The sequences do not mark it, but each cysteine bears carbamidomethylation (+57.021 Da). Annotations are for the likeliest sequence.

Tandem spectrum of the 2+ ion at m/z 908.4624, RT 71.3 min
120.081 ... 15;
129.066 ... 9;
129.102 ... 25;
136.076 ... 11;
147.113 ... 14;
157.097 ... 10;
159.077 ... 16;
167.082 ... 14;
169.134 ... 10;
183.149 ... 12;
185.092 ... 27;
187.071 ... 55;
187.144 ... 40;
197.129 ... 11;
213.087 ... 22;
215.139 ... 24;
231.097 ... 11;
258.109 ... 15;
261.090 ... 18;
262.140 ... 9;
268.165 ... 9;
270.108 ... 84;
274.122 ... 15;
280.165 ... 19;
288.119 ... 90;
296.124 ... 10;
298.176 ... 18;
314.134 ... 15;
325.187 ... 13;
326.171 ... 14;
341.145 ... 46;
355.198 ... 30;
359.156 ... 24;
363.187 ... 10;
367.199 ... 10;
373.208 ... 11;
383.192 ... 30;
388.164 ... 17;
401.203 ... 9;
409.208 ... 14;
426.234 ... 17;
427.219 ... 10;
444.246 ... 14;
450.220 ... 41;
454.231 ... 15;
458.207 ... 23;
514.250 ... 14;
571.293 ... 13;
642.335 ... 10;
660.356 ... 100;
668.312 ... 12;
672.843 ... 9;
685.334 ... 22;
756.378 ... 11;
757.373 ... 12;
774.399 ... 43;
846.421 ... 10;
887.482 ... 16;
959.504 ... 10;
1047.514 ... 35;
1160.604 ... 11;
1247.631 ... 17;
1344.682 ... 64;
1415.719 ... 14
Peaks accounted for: 129.102 -> y1-18; 147.113 -> y1; 157.097 -> int(PS-28); 159.077 -> a2; 167.082 -> int(PS-18); 185.092 -> int(PS); 187.071 -> b2; 187.144 -> int(TI-28); 197.129 -> int(TI-18); 213.087 -> int(ET-18); 215.139 -> int(TI); 231.097 -> int(ET); 262.140 -> y2; 270.108 -> b3-18; 274.122 -> int(IC); 280.165 -> int(PSI-18); 288.119 -> b3; 298.176 -> int(PSI); 325.187 -> int(INP); 363.187 -> y3; 373.208 -> a4; 383.192 -> b4-18; 388.164 -> int(CIN); 401.203 -> b4; 444.246 -> y8^2; 450.220 -> y4; 454.231 -> b5-18; 458.207 -> int(PSIC); 514.250 -> int(PISTD); 571.293 -> int(PSICI); 660.356 -> y6; 672.843 -> y12^2; 685.334 -> int(PSICIN); 757.373 -> y7-17; 774.399 -> y7; 887.482 -> y8; 1047.514 -> y9; 1160.604 -> y10; 1247.631 -> y11; 1344.682 -> y12; 1415.719 -> y13
Candidate: GETIAPSICINPISTDK 99%
Modifications: only the fixed ones; Theoretical neutral mass: 1814.9084 Da; Error: +1.0 ppm; Cleavages seen: 14 of 16; Species: Treponema denticola; Measured neutral mass: 1814.910 Da; Stretches of unproven order: G1-E2, P12-I13

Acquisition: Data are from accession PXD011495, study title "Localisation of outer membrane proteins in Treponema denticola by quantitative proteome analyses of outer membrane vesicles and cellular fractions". Derived from Treponema denticola ATCC 35405. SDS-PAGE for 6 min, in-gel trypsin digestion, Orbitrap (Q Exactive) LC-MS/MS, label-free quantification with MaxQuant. The sample: strain: ATCC 35405. The proteins underwent trypsin digestion. Instrument: Q Exactive.